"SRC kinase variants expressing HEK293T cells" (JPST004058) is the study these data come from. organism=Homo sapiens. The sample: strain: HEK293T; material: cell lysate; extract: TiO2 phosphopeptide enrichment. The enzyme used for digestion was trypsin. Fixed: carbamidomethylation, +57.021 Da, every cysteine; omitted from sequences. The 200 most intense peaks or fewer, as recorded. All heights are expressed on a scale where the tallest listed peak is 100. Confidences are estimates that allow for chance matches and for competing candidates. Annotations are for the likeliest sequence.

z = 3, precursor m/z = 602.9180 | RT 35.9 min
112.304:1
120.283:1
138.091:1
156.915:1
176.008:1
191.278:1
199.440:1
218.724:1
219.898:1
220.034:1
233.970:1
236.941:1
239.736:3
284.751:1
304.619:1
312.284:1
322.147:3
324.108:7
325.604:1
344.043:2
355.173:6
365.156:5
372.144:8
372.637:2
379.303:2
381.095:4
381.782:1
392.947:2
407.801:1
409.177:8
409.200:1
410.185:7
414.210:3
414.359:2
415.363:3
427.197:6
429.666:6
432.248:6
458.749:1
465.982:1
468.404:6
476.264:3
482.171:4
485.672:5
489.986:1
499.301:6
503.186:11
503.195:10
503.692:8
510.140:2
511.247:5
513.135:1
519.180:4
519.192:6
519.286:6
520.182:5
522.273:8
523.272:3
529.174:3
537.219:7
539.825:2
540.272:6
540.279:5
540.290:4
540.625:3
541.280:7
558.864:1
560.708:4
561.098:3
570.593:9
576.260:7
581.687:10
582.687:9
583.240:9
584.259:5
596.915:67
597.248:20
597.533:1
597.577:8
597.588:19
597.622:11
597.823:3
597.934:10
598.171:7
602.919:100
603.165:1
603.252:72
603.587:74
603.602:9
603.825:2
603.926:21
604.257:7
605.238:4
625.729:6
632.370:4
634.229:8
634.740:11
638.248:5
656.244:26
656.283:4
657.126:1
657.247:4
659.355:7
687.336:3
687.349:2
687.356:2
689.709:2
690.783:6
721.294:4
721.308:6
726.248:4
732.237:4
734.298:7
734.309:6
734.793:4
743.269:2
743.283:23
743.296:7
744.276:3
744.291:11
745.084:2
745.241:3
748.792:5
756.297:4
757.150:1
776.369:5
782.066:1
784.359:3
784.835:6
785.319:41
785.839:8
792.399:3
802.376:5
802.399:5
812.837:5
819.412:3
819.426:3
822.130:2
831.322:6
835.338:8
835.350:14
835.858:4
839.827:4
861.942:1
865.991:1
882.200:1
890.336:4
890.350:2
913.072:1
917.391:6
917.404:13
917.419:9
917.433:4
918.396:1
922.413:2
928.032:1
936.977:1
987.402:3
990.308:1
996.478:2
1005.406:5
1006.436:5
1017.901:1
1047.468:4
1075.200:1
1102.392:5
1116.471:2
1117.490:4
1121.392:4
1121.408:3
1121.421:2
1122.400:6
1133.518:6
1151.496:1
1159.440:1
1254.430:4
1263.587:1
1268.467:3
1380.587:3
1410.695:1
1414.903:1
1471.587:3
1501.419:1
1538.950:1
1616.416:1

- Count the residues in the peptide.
  A total of 14 residues.

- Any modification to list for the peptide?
  Yes - phosphorylation on Y12.

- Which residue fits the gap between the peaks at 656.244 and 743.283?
  A residue mass of 87.032, that of serine (S), matches the observed gap of 87.039.

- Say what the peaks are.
  y3 519.180; y4 656.244; y5 743.283; y5^2 372.144; y6 890.336; y7^2 503.186; y8^2 560.708; y9^2 634.229; y10^2 690.783; y11^2 734.298; y12^2 784.835; y13^2 835.338; b4 427.197; b5 540.279; b6 687.336; b7 802.376; b8 917.404; b10 1151.496; b10^2 576.260; y5-NH3 726.248; y8-H2O 1102.392; y9-NH3^2 625.729; b3-H2O 322.147; b4-H2O 409.177; b5-H2O 522.273; b7-H2O 784.359; a6 659.355; precursor-H2O^3 596.915; precursor^3 602.919; internal-HY[Phospho]E 510.140; y7^2+i 503.692; b5-H2O+i 523.272; precursor-H2O^3+i 597.248; precursor-H2O^3+2i 597.577; precursor-H2O^3+2i 597.588; precursor^3+i 603.252; precursor^3+2i 603.587; precursor^3+3i 603.926; y4+i 657.247; y11^2+i 734.793; y5+i 744.291

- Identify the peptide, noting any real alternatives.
  HTTSIFDDFSHY[Phospho]EK [high, 99%]

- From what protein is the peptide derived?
  YTH domain-containing family protein 2 (YTHDF2, Q9Y5A9), residues 549 to 562.

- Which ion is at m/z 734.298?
  m/z 734.298 represents y11^2, namely the last 11 residues (SIFDDFSHYEK), charge 2+.

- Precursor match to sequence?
  Referenced to the computed m/z of 602.9172, the error is +1.3 ppm.

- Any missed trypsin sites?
  It has none.